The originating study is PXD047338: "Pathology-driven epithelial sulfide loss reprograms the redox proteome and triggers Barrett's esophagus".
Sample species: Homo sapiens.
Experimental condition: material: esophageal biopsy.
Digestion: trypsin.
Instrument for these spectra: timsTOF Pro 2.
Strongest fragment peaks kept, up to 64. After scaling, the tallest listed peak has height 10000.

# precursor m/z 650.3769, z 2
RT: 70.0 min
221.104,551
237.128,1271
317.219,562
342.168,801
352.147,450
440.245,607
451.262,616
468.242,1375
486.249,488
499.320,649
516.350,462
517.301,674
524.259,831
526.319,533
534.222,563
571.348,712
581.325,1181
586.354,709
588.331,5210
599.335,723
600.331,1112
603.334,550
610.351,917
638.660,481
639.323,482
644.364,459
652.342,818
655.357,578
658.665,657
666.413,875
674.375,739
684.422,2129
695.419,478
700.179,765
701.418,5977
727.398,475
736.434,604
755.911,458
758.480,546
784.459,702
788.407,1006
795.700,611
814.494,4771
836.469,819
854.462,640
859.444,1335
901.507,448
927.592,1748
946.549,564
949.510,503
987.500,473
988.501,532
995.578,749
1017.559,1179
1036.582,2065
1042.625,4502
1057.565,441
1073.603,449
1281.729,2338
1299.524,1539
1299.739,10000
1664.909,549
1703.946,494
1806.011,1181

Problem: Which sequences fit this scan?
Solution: EKDLLLAAELGK (prob. 99%)

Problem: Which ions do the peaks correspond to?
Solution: 317.219 (y3), 468.242 (b4-H2O), 486.249 (b4), 517.301 (y5), 571.348 (a5), 581.325 (b5-H2O), 588.331 (y6), 599.335 (b5), 701.418 (y7), 814.494 (y8), 927.592 (y9), 1042.625 (y10)

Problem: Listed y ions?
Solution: y3, y5, y6, y7, y8, y9 and y10.

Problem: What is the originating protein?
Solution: BICD family-like cargo adapter 2 (BICDL2, A1A5D9), residues 58 to 69.